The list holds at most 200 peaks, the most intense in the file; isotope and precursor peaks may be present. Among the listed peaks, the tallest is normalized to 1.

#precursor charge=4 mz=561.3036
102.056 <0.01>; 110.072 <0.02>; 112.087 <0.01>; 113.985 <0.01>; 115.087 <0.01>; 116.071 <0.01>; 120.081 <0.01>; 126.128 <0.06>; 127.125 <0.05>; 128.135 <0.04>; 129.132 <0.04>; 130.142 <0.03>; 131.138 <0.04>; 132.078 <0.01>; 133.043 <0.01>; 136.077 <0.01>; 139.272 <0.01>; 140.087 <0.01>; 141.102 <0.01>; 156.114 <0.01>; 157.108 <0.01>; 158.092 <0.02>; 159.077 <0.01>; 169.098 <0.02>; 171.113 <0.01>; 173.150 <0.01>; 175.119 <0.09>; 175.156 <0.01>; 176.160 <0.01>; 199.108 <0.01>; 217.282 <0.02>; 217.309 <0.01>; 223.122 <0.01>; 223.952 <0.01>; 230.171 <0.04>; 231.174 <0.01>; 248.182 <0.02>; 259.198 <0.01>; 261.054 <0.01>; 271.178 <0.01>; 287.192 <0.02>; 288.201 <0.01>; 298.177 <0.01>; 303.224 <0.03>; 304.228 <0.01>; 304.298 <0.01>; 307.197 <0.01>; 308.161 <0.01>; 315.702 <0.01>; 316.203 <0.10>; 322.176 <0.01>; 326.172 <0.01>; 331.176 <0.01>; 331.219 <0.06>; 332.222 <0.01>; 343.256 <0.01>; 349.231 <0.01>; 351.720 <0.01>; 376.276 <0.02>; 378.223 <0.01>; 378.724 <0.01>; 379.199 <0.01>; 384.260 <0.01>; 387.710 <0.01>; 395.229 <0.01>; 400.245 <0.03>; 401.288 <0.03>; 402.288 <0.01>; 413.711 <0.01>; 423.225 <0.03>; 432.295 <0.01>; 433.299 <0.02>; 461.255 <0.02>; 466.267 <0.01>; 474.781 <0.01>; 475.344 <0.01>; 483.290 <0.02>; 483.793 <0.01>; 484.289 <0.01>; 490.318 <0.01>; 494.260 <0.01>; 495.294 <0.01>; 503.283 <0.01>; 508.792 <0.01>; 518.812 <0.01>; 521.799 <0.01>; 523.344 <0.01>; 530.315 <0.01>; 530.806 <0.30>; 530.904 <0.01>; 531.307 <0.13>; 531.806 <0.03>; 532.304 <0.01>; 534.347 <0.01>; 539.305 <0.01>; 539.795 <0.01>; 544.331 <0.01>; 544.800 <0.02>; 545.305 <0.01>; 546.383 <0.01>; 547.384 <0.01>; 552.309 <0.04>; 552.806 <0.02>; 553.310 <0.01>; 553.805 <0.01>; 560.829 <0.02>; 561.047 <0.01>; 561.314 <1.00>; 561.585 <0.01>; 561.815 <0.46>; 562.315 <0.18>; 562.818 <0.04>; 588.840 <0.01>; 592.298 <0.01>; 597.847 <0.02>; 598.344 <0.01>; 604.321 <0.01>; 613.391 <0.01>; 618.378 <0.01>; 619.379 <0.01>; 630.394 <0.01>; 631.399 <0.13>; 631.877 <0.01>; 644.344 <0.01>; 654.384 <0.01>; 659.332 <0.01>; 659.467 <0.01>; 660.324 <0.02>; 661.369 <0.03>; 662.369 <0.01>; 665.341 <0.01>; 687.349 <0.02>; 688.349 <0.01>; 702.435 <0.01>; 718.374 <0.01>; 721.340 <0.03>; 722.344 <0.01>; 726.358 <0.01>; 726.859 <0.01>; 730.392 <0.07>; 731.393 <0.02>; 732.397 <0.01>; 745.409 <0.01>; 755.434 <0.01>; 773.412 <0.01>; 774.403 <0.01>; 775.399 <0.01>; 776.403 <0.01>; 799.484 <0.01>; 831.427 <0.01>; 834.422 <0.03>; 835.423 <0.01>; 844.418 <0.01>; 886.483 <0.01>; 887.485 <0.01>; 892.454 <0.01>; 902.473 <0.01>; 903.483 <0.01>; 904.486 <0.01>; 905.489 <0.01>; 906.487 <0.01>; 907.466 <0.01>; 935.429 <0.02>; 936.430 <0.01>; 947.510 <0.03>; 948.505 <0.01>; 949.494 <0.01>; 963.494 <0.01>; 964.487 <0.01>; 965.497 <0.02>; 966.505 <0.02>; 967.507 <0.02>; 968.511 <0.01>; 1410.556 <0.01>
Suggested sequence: [TMT6plex]-IC[Carbamidomethyl]GTGGC[Carbamidomethyl]LASAPLHQNK[TMT6plex]
Probability correct: 90%
PTMs: a TMT 6/10/11-plex tag on the N-terminus, carbamidomethylation on C2, carbamidomethylation on C7 and a TMT 6/10/11-plex tag on K17 | Molecular formula: C89[13C]8H162N26[15N]2O28S2 | Theoretical neutral mass: 2241.1764 Da | Error: +4.0 ppm | Matched intensity: 13% | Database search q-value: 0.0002 | Source protein: SPRY domain-containing protein 7 (Spryd7, Q5M7T2) | Species: Rattus norvegicus | Observed mass: 2241.185 Da | Stretches of unproven order: G3-G5, A9-S10, P12-L13
Peak assignments: y1+ 376.276; y2+ 490.318; y3+ 618.378; y4+ 755.434; y4++ 378.223; y6++ 483.290; y7++ 518.812; y9++ 597.847; y10++ 654.384; b1+ 343.256; b2+ 503.283; b5+ 718.374; b6+ 775.399; b7+ 935.429; y6-NH3++ 474.781; y9-H2O++ 588.840; H immonium 110.072; C(cam) immonium 133.043; intact tag 230.171; tag reporter 126.128; tag reporter 127.125; tag reporter 128.135; tag reporter 129.132; tag reporter 130.142; tag reporter 131.138; intact tag isotope 231.174; y4++ isotope 378.724; y6++ isotope 483.793; y9++ isotope 598.344; y3+ isotope 619.379; b6+ isotope 776.403; b7+ isotope 936.430

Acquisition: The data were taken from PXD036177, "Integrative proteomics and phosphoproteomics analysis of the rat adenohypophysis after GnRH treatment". The sample comes from Rattus norvegicus. Sample conditions: material: adenohypophysis; multiplexed conditions: negative control and GnRH (gonadorelin) treated. Proteolysis: trypsin. Spectra were recorded on Q Exactive HF using HCD fragmentation.